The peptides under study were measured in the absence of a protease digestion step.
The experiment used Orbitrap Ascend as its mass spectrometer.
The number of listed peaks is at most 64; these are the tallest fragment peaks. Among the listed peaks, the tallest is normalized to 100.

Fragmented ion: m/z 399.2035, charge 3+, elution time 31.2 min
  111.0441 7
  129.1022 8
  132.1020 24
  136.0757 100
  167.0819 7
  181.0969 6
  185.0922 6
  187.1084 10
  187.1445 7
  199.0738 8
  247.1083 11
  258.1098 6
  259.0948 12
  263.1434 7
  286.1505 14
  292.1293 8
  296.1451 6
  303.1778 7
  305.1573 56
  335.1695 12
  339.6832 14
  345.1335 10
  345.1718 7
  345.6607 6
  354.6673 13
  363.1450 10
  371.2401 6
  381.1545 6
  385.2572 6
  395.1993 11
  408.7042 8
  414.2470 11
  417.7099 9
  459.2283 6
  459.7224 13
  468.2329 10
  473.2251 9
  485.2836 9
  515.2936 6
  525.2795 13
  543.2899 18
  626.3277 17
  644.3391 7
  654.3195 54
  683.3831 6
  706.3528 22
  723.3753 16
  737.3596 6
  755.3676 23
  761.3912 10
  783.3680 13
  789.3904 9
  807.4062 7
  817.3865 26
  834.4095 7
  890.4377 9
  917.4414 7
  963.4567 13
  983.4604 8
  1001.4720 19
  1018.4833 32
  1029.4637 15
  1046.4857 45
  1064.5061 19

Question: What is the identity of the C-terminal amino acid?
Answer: Leucine or isoleucine (L/I).

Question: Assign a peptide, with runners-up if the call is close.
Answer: REKEYQETI
Reliability: confident

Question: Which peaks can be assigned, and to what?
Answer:
132.1020: y1
136.0757: Y immonium
263.1434: b4-H2O 2+
286.1505: b2
408.7042: b6-H2O 2+
414.2470: b3
417.7099: b6 2+
473.2251: y4-NH3
515.2936: a4
525.2795: b4-H2O
543.2899: b4
706.3528: b5
817.3865: b6-NH3
834.4095: b6
963.4567: b7
1046.4857: b8-H2O
1064.5061: b8

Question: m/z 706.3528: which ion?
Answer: The ion b5 accounts for m/z 706.3528: the first 5 residues (REKEY), charge 1+.

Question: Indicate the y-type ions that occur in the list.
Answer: y1.